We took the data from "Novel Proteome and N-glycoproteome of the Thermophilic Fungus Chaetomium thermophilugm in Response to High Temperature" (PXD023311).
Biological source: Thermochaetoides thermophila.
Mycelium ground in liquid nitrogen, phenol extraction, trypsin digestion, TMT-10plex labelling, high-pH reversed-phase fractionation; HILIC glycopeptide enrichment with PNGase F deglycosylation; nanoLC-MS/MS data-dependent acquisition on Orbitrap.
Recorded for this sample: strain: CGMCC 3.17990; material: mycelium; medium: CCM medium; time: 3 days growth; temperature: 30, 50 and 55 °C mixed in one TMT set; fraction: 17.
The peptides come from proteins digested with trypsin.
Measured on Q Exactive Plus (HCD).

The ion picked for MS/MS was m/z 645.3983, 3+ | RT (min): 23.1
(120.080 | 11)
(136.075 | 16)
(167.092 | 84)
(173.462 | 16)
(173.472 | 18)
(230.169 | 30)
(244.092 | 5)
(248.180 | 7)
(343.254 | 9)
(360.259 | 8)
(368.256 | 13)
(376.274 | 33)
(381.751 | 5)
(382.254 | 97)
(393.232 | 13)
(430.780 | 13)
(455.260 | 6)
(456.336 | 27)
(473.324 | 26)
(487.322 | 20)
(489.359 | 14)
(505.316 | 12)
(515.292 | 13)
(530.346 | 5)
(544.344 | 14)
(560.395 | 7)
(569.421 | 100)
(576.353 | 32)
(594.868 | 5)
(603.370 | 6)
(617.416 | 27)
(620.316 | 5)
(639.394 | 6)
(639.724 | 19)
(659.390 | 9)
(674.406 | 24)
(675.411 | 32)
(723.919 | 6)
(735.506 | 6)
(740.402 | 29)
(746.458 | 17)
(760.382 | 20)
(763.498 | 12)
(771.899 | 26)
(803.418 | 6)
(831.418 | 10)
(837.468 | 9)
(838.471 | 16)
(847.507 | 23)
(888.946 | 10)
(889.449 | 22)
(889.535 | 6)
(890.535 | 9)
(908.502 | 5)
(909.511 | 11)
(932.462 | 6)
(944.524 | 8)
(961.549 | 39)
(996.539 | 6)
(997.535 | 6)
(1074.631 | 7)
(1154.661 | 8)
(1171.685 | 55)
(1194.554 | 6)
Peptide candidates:
- (tmt)-IIIH(cam)PLNTEGALK(tmt) (0.90)
Modified residues: a TMT 6/10/11-plex tag on the N-terminus, carbamidomethylation on H4 and a TMT 6/10/11-plex tag on K13
Share of listed intensity explained: 52%
Backbone bonds with an ion: 12 of 12
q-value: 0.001
From protein: 60S ribosomal protein L25-like protein (CTHT_0023650, G0S507)
Residues the ladder does not order: none
Peaks accounted for:
376.274: y1
489.359: y2
560.395: y3
617.416: y4
746.458: y5
847.507: y6
961.549: y7
1074.631: y8
1171.685: y9
343.254: b1
456.336: b2
569.421: b3
763.498: b4
382.254: b4^2
430.780: b5^2
487.322: b6^2
544.344: b7^2
594.868: b8^2
659.390: b9^2
944.524: y7-NH3
1154.661: y9-NH3
735.506: a4
639.394: prec-H2O^3
639.724: prec-NH3^3
230.169: intact tag